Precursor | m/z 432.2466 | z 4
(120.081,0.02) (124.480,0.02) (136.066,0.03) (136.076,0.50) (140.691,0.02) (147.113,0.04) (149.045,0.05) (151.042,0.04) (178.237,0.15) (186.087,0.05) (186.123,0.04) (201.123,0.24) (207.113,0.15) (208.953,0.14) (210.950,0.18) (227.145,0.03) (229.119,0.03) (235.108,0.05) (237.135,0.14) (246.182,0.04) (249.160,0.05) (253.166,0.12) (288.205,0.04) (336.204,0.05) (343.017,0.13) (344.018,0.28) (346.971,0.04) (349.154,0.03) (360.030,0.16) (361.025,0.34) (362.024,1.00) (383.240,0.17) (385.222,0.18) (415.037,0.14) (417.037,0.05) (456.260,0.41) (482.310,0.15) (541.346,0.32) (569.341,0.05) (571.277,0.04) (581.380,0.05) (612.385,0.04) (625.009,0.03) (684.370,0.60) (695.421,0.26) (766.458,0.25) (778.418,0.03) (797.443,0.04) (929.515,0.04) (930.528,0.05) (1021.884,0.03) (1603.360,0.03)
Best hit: LRN(deam)ALDLYANVVHVK (0.98)
Calculated monoisotopic mass: 1724.9574 Da
Precursor error: -0.0 ppm
Share of listed intensity explained: 55%
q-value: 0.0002
Residues whose order the peaks leave open: L1-N3
Fragment assignments: imm. Y = 136.08, y1 = 147.11, int AN = 186.09, int LD-CO = 201.12, int YA-CO = 207.11, int LD = 229.12, int YA = 235.11, int VH = 237.14, y2 = 246.18, b2-NH3 = 253.17, int VVH = 336.20, int YAN = 349.15, y3 = 383.24, b3 = 385.22, b4 = 456.26, y4 = 482.31, a5 = 541.35, b5 = 569.34, y5 = 581.38, b6 = 684.37, y6 = 695.42, y7 = 766.46, b7 = 797.44, y8 = 929.52

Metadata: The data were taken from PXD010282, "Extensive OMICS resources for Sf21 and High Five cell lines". Species in the dataset: Spodoptera frugiperda and Trichoplusia ni. The sample: strain: High Five; material: cells; extract: tryptic peptides, high pH reversed-phase prefractionated; method: MaxQuant Andromeda peak list, HCD FTMS. The digest was prepared with trypsin. Fragment m/z values are singly charged equivalents where a charge could be assigned, and as recorded otherwise.